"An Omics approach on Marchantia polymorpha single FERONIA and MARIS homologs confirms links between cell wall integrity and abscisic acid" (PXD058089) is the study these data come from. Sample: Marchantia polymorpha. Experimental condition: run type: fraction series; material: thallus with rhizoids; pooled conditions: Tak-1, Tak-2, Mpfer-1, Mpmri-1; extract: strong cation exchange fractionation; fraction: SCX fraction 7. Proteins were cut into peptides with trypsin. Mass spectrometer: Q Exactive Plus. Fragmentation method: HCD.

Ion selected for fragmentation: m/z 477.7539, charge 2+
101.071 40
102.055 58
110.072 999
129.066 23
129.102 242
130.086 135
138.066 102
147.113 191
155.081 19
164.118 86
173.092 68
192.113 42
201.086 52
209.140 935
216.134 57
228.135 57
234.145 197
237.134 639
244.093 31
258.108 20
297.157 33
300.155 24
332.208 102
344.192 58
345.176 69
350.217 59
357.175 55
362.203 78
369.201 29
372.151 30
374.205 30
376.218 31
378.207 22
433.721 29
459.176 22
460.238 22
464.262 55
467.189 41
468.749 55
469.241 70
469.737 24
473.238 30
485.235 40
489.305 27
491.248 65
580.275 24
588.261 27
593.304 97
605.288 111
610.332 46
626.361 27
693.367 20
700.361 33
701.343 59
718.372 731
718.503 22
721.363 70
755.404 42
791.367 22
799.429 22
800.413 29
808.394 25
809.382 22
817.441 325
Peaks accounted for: 147.11 (y1 +K), 234.15 (y2 +S), 362.20 (y3 +Q), 491.25 (y4 +E), 605.29 (y5 +N), 718.37 (y6 +L), 817.44 (y7 +V), 237.13 (b2 +HV), 350.22 (b3 +L), 464.26 (b4 +N), 593.30 (b5 +E), 297.16 (b5²⁺), 721.36 (b6 +Q), 808.39 (b7 +S), 129.10 (y1-H2O), 130.09 (y1-NH3), 216.13 (y2-H2O), 344.19 (y3-H2O), 345.18 (y3-NH3), 473.24 (y4-H2O), 588.26 (y5-NH3), 700.36 (y6-H2O), 701.34 (y6-NH3), 799.43 (y7-H2O), 800.41 (y7-NH3), 332.21 (b3-H2O), 791.37 (b7-NH3), 209.14 (a2), 693.37 (a6), 468.75 (prec-H2O²⁺), 469.24 (prec-NH3²⁺), 228.14 (LN internal), 244.09 (NE internal), 258.11 (EQ internal), 357.18 (LNE internal), 372.15 (NEQ internal), 485.24 (LNEQ internal), 101.07 (immonium Q), 102.06 (immonium E), 110.07 (immonium H)
Candidate peptides:
  HVLNEQSK (almost certain)
Modified residues: none | Molecular formula: C40H67N13O14 | Monoisotopic mass: 953.4930 Da | Precursor mass error: +0.2 ppm | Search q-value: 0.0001 | Residues the ladder does not order: none
Likely co-fragmented peptide: AEEHLTQK, charge 2, m/z 478.25; its peaks: 201.09 (b2), 376.22 (y3), 467.19 (b4), 489.31 (y4), 580.28 (b5), 626.36 (y5), 755.40 (y6), 809.38 (b7)